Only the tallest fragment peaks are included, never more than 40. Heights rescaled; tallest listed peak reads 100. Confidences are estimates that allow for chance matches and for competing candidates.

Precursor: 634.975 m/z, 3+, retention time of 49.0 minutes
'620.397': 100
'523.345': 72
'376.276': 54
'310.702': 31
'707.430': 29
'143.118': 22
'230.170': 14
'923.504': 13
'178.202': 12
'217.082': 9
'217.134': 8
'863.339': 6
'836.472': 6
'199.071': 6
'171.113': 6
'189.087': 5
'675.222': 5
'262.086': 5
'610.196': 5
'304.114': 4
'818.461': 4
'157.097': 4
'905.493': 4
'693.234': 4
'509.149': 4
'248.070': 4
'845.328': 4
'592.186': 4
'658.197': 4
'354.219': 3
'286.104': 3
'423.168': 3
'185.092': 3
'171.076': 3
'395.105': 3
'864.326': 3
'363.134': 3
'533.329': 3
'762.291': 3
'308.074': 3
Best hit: GISC(+57.02)M(+15.99)NTTVSESPFK(+229.16) (prob. 0.99)
Modified residues: carbamidomethylation on C4, oxidation on M5 and a TMT 6/10/11-plex tag on K15; Matched intensity: 89%; Cleavages seen: 7 of 14; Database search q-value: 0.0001; Protein's organism: Mus musculus; Precursor neutral mass: 1901.903 Da
Peaks accounted for:
y1 376.276
y2 523.345
y3 620.397
y3++ 310.702
y4 707.430
y4++ 354.219
y5 836.472
y6 923.504
b2 171.113
y5-H2O 818.461
y6-H2O 905.493
b7-H2O 762.291
b8-H2O 863.339
b8-NH3 864.326
a2 143.118
internal-SP-CO 157.097
internal-SP 185.092
internal-SE-CO 189.087
internal-SE-H2O 199.071
internal-SE 217.082
internal-SC(+57.02) 248.070
internal-M(+15.99)N 262.086
internal-SES-H2O 286.104
internal-SES 304.114
internal-C(+57.02)M(+15.99) 308.074
internal-M(+15.99)NT 363.134
internal-SC(+57.02)M(+15.99) 395.105
internal-SC(+57.02)M(+15.99)N 509.149
intact tag 230.170

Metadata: The sample derives from Mus musculus. Conditions of this sample: run type: fraction series; material: liver; genotype: Hlcs floxed; time: 24 h fasted; tmt mix: eGFP-injected control and iCre-injected Hlcs liver knockout; fraction: 19. Protease for the digest: trypsin. Precursors were fragmented using HCD; instrument: Orbitrap Fusion Lumos.